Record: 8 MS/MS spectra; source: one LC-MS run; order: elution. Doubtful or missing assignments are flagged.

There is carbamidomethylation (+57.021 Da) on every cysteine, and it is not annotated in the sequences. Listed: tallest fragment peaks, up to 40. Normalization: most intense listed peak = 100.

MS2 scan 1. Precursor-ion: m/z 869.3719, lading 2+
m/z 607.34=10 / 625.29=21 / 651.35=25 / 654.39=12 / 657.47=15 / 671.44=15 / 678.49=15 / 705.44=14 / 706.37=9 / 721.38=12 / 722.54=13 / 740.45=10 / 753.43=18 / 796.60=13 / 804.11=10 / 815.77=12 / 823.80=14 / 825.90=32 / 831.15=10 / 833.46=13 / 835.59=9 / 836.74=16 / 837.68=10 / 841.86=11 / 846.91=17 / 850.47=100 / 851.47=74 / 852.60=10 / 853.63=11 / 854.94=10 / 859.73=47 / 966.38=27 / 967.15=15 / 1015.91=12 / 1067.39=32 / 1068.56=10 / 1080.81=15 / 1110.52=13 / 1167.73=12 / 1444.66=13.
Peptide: [+26.0157]-YGRCDNCDYTLFK (confidence 35%); something else (confidence 65%)
Precursor neutral mass: 1736.729 Da
Peak assignments:
m/z 607.34=10 "unknown" / 625.29=21 "unknown" / 651.35=25 "unknown" / 654.39=12 "y5-NH3" / 657.47=15 "unknown" / 671.44=15 "y5" / 678.49=15 "b5" / 705.44=14 "unknown" / 706.37=9 "unknown" / 721.38=12 "unknown" / 722.54=13 "unknown" / 740.45=10 "unknown" / 753.43=18 "unknown" / 796.60=13 "b12^2" / 804.11=10 "unknown" / 815.77=12 "unknown" / 823.80=14 "unknown" / 825.90=32 "unknown" / 831.15=10 "unknown" / 833.46=13 "unknown" / 835.59=9 "unknown" / 836.74=16 "unknown" / 837.68=10 "unknown" / 841.86=11 "unknown" / 846.91=17 "unknown" / 850.47=100 "unknown" / 851.47=74 "unknown" / 852.60=10 "unknown" / 853.63=11 "unknown" / 854.94=10 "unknown" / 859.73=47 "unknown" / 966.38=27 "unknown" / 967.15=15 "unknown" / 1015.91=12 "unknown" / 1067.39=32 "b8" / 1068.56=10 "b8 iso1" / 1080.81=15 "unknown" / 1110.52=13 "unknown" / 1167.73=12 "unknown" / 1444.66=13 "b11".

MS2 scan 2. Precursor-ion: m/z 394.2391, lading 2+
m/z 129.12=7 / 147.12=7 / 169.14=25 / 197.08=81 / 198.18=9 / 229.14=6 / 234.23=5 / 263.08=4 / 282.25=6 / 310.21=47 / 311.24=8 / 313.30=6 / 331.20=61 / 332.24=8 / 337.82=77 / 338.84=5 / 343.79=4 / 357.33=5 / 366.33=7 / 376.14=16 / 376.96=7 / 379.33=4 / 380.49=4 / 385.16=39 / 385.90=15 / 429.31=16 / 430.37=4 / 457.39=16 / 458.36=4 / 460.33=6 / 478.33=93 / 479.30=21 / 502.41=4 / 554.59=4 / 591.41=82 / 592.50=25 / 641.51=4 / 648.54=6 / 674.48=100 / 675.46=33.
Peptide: [+26.0157]-LGLFPSK (confidence 70%); something else (confidence 30%)
Precursor neutral mass: 786.464 Da
Peak assignments:
m/z 129.12=7 "y1-H2O" / 147.12=7 "y1" / 169.14=25 "a2" / 197.08=81 "b2" / 198.18=9 "unknown" / 229.14=6 "unknown" / 234.23=5 "y2" / 263.08=4 "unknown" / 282.25=6 "a3" / 310.21=47 "b3" / 311.24=8 "unknown" / 313.30=6 "y3-H2O" / 331.20=61 "y3" / 332.24=8 "unknown" / 337.82=77 "unknown" / 338.84=5 "unknown" / 343.79=4 "unknown" / 357.33=5 "unknown" / 366.33=7 "unknown" / 376.14=16 "unknown" / 376.96=7 "unknown" / 379.33=4 "unknown" / 380.49=4 "unknown" / 385.16=39 "parent-H2O^2" / 385.90=15 "unknown" / 429.31=16 "a4" / 430.37=4 "unknown" / 457.39=16 "b4" / 458.36=4 "b4 iso1" / 460.33=6 "y4-H2O" / 478.33=93 "y4" / 479.30=21 "y4 iso1" / 502.41=4 "unknown" / 554.59=4 "unknown" / 591.41=82 "y5" / 592.50=25 "y5 iso1" / 641.51=4 "b6" / 648.54=6 "y6" / 674.48=100 "unknown" / 675.46=33 "unknown".

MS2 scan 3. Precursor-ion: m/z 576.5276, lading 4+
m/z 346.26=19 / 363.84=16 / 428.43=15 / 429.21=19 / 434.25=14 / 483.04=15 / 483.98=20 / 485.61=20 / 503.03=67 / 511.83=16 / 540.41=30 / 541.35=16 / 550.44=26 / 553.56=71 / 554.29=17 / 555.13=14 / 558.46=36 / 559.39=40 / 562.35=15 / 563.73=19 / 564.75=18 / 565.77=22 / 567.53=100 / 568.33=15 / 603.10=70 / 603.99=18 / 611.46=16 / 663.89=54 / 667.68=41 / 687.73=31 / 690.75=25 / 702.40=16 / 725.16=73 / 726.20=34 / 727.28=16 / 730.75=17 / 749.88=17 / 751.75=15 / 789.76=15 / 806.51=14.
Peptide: SFRGYDEDEVN[+0.9840]EFLAQVRK (confidence 30%); SFRGYDEDEVNEFLAQ[+0.9840]VRK (confidence 30%); something else (confidence 40%)
Precursor neutral mass: 2302.081 Da
Peak assignments, taking the likeliest candidate:
m/z 346.26=19 "unknown" / 363.84=16 "unknown" / 428.43=15 "b7^2" / 429.21=19 "unknown" / 434.25=14 "unknown" / 483.04=15 "unknown" / 483.98=20 "unknown" / 485.61=20 "unknown" / 503.03=67 "unknown" / 511.83=16 "unknown" / 540.41=30 "unknown" / 541.35=16 "unknown" / 550.44=26 "b9^2" / 553.56=71 "y9^2" / 554.29=17 "unknown" / 555.13=14 "unknown" / 558.46=36 "unknown" / 559.39=40 "unknown" / 562.35=15 "unknown" / 563.73=19 "unknown" / 564.75=18 "unknown" / 565.77=22 "unknown" / 567.53=100 "unknown" / 568.33=15 "unknown" / 603.10=70 "y10^2" / 603.99=18 "unknown" / 611.46=16 "b5" / 663.89=54 "unknown" / 667.68=41 "y11^2" / 687.73=31 "unknown" / 690.75=25 "unknown" / 702.40=16 "unknown" / 725.16=73 "y12^2" / 726.20=34 "unknown" / 727.28=16 "unknown" / 730.75=17 "unknown" / 749.88=17 "unknown" / 751.75=15 "unknown" / 789.76=15 "y13^2" / 806.51=14 "unknown".

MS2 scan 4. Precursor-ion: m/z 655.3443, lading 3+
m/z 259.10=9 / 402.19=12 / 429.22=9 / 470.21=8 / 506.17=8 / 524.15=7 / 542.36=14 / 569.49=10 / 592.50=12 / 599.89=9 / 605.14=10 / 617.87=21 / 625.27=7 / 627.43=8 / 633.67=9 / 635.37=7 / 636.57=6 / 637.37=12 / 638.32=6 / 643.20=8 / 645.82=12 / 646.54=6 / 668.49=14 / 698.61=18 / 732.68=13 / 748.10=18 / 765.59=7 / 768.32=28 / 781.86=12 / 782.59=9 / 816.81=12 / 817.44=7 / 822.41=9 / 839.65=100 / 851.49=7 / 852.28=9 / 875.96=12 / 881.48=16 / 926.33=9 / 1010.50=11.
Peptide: [+26.0157]-LFDVQHNRFLVVYCK (confidence 85%); something else (confidence 15%)
Calculated mass: 1963.0138 Da; Protein: Uncharacterized protein YpzJ (ypzJ, C0H447); Precursor neutral mass: 1963.011 Da
Peak assignments:
m/z 259.10=9 "unknown" / 402.19=12 "b3" / 429.22=9 "unknown" / 470.21=8 "y3" / 506.17=8 "unknown" / 524.15=7 "unknown" / 542.36=14 "unknown" / 569.49=10 "y4" / 592.50=12 "b9^2" / 599.89=9 "y9^2" / 605.14=10 "unknown" / 617.87=21 "unknown" / 625.27=7 "unknown" / 627.43=8 "unknown" / 633.67=9 "unknown" / 635.37=7 "unknown" / 636.57=6 "unknown" / 637.37=12 "unknown" / 638.32=6 "unknown" / 643.20=8 "unknown" / 645.82=12 "unknown" / 646.54=6 "unknown" / 668.49=14 "y5" / 698.61=18 "b11^2" / 732.68=13 "y11^2" / 748.10=18 "b12^2" / 765.59=7 "unknown" / 768.32=28 "unknown" / 781.86=12 "unknown" / 782.59=9 "unknown" / 816.81=12 "unknown" / 817.44=7 "unknown" / 822.41=9 "unknown" / 839.65=100 "y13^2" / 851.49=7 "unknown" / 852.28=9 "unknown" / 875.96=12 "unknown" / 881.48=16 "unknown" / 926.33=9 "unknown" / 1010.50=11 "unknown".

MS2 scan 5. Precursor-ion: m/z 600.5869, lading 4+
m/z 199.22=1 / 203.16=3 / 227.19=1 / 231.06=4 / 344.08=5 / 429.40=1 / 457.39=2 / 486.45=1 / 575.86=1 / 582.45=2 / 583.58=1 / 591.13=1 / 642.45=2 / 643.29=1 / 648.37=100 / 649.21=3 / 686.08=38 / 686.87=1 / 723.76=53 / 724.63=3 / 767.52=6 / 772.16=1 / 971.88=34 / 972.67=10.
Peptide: VMIIPTDEEVMIARDVVRLAK at M+1 (confidence 90%)
Chemical formula: C105H184N28O31S2; Calculated mass: 2397.3124 Da; Protein: Acetate kinase (ackA, P37877); Precursor neutral mass: 2398.318 Da (M+1 peak)
Peak assignments:
m/z 199.22=1 "unknown" / 203.16=3 "a2" / 227.19=1 "unknown" / 231.06=4 "b2" / 344.08=5 "b3" / 429.40=1 "unknown" / 457.39=2 "b4" / 486.45=1 "unknown" / 575.86=1 "unknown" / 582.45=2 "unknown" / 583.58=1 "unknown" / 591.13=1 "unknown" / 642.45=2 "unknown" / 643.29=1 "unknown" / 648.37=100 "y17^3" / 649.21=3 "unknown" / 686.08=38 "y12^2" / 686.87=1 "unknown" / 723.76=53 "y19^3" / 724.63=3 "unknown" / 767.52=6 "unknown" / 772.16=1 "unknown" / 971.88=34 "y17^2" / 972.67=10 "unknown".

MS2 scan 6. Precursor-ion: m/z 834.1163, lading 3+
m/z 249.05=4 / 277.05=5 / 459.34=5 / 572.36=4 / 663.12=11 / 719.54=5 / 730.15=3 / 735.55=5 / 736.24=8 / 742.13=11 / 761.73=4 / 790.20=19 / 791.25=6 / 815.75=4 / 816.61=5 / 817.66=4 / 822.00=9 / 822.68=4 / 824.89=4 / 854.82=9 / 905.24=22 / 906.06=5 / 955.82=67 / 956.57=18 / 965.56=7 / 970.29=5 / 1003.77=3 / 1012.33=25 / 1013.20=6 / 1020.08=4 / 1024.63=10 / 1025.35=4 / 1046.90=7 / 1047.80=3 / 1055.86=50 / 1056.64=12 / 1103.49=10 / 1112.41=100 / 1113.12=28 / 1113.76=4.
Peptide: YILSLTTEGIDEILATRSQTFK at M+1 (confidence 85%); something else (confidence 15%)
Chemical formula: C112H183N27O37; Calculated mass: 2498.3268 Da; Protein: Regulatory protein MgsR (mgsR, P54503); Precursor neutral mass: 2499.327 Da (M+1 peak)
Peak assignments:
m/z 249.05=4 "a2" / 277.05=5 "unknown" / 459.34=5 "b4-H2O" / 572.36=4 "b5-H2O" / 663.12=11 "unknown" / 719.54=5 "unknown" / 730.15=3 "unknown" / 735.55=5 "unknown" / 736.24=8 "unknown" / 742.13=11 "y20^3" / 761.73=4 "y13^2" / 790.20=19 "y14^2" / 791.25=6 "unknown" / 815.75=4 "unknown" / 816.61=5 "unknown" / 817.66=4 "unknown" / 822.00=9 "unknown" / 822.68=4 "unknown" / 824.89=4 "unknown" / 854.82=9 "y15^2" / 905.24=22 "y16^2" / 906.06=5 "unknown" / 955.82=67 "y17^2" / 956.57=18 "unknown" / 965.56=7 "unknown" / 970.29=5 "unknown" / 1003.77=3 "unknown" / 1012.33=25 "y18^2" / 1013.20=6 "unknown" / 1020.08=4 "unknown" / 1024.63=10 "unknown" / 1025.35=4 "unknown" / 1046.90=7 "unknown" / 1047.80=3 "unknown" / 1055.86=50 "y19^2" / 1056.64=12 "unknown" / 1103.49=10 "unknown" / 1112.41=100 "y20^2" / 1113.12=28 "unknown" / 1113.76=4 "unknown".

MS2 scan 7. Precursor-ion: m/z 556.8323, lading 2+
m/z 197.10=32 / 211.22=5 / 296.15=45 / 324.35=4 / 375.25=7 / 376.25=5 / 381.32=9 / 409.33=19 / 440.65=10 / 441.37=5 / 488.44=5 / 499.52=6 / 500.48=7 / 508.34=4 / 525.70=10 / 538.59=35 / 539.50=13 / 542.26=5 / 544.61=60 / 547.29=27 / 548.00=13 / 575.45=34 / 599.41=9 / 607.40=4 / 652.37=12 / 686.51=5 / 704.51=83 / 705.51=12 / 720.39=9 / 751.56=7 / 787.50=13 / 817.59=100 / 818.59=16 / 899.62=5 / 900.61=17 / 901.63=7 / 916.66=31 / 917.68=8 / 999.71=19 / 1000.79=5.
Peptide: no reliable match
Precursor neutral mass: 1111.650 Da

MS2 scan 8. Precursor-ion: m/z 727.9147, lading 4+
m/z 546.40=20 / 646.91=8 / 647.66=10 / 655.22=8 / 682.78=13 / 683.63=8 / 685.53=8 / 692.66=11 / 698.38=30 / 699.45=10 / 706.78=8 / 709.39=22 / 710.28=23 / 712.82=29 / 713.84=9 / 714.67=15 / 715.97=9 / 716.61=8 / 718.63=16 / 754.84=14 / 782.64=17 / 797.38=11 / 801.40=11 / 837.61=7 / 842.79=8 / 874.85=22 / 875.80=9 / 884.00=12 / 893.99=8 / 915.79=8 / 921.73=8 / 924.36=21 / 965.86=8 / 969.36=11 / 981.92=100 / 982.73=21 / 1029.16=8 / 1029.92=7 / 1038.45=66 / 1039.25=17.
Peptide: no peptide assigned
Precursor neutral mass: 2907.630 Da

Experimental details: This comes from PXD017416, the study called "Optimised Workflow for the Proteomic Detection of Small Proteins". Derived from Bacillus subtilis subsp. subtilis str. 168. Conditions of this sample: strain: 168 trp+; material: cells (intracellular proteins); extract: Lys-C digest; method: LTQ Orbitrap Elite, CID. Note that fragmentation was by CID. Fragment masses are of low resolution, good to about 0.5 m/z.